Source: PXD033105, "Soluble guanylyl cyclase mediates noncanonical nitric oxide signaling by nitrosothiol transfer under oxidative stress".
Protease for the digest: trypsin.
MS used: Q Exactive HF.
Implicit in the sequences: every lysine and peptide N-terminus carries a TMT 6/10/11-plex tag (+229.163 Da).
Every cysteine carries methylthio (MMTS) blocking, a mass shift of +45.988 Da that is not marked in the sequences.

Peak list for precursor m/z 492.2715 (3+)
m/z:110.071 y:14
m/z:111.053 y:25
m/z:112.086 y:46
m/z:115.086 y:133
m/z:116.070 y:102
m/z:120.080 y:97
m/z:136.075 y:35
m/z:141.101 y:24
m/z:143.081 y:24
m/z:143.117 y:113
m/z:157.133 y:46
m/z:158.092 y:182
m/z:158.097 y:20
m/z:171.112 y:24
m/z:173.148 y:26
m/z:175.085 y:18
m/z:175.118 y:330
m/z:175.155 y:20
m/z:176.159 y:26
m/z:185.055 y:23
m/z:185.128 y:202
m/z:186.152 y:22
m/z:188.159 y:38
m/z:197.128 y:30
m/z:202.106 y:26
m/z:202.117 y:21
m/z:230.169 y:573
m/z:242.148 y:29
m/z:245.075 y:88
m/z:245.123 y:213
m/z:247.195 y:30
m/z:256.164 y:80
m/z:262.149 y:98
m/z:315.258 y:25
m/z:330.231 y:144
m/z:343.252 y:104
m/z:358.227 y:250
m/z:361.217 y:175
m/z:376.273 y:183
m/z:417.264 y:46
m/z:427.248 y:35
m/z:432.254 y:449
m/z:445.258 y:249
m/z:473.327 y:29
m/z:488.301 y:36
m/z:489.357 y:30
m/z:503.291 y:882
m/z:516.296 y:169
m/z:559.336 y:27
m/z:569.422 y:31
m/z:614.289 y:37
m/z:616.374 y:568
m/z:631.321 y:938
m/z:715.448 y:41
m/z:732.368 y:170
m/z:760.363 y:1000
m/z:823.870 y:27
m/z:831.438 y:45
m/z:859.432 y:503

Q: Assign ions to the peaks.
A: 175.12 y1; 262.15 y2; 361.22 y3; 432.25 y4; 503.29 y5; 616.37 y6; 715.45 y7; 358.23 b1; 445.26 b2; 516.30 b3; 631.32 b4; 760.36 b5; 859.43 b6; 158.09 y1-NH3; 245.12 y2-NH3; 427.25 b2-H2O; 614.29 b4-NH3; 330.23 a1; 417.26 a2; 488.30 a3; 732.37 a5; 831.44 a6; 115.09 internal AA-CO; 143.08 internal AA; 143.12 internal AV-CO; 157.13 internal LA-CO; 171.11 internal AV; 185.13 internal LA; 242.15 internal AAV; 245.08 internal DE; 256.16 internal LAA; 112.09 immonium R-NH3; 230.17 tag ion

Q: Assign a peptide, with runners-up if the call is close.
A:
* QSADEVLAAVSR [confident]

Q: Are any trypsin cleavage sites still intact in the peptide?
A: No missed cleavages.

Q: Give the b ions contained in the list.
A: b1, b2, b3, b4, b5 and b6.

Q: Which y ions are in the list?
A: y1, y2, y3, y4, y5, y6 and y7.

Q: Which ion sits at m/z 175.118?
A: That's y1 at m/z 175.118, in other words the last residue (R), charge 1+.